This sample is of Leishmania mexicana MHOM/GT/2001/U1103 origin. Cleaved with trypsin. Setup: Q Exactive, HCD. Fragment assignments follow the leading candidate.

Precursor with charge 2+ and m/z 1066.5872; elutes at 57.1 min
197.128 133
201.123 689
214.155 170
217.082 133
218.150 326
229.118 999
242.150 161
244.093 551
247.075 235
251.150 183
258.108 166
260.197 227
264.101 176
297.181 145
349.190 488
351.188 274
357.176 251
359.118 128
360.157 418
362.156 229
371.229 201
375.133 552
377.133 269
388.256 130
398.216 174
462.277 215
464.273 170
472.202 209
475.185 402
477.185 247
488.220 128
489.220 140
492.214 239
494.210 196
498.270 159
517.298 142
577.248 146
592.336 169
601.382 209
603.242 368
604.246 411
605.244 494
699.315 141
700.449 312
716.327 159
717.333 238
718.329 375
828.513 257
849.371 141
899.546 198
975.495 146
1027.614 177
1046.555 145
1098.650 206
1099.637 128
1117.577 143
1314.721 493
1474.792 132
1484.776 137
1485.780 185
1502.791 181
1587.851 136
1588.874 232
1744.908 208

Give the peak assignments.
260.197	y2
388.256	y3
517.298	y4
601.382	b5
700.449	b6
828.513	b7
899.546	b8
1027.614	b10
1098.650	b11
1314.721	b13
1502.791	b15
1744.908	b17
371.229	y3-17
1484.776	b15-18
1485.780	b15-17

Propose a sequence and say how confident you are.
1) RAFILVQAGAATDSTIEQLK: secure

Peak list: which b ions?
b5, b6, b7, b8, b10, b11, b13, b15 and b17.

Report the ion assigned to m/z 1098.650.
m/z 1098.650 corresponds to b11, i.e. the first 11 residues (RAFILVQAGAA), charge 1+.

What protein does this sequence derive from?
6-phosphogluconate dehydrogenase, decarboxylating (LMXM_34_3340, E9B6L3), residues 72 to 91.

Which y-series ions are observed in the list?
y2, y3 and y4.